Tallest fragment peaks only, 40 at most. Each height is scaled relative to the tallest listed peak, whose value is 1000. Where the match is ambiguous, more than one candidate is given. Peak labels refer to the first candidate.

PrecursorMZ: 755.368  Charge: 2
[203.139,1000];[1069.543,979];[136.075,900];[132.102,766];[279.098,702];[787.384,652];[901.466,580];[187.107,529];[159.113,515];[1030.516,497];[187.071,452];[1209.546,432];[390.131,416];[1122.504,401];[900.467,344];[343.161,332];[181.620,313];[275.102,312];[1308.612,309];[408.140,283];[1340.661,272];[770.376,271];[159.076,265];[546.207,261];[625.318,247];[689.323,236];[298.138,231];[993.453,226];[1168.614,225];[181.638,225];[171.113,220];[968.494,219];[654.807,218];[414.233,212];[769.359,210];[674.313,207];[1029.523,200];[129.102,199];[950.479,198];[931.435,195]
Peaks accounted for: 132.102 y1 +L, 203.139 y2 +A, 187.107 b2 +VS, 546.207 b5 +EDD, 787.384 b7 +KL, 900.467 b8 +I, 298.138 b3-H2O, 159.113 a2, 390.131 internal EYD-H2O, 408.140 internal EYD, 136.075 imm Y
Proposed peptide: VSEDDKLIEYDAL (confidence 99%)
PTMs: none | Theoretical neutral mass: 1508.7246 Da | Matched intensity: 39% | Cleavage: one end was not made by the enzyme

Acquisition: This one is from Arabidopsis thaliana. Sample conditions: genotype: DCS2 overexpression (YFP tag); treatment: immunoprecipitation bait DCS2 (YFP tag). The peptides come from proteins digested with trypsin. The instrument was Orbitrap Fusion, and the fragmentation method was HCD.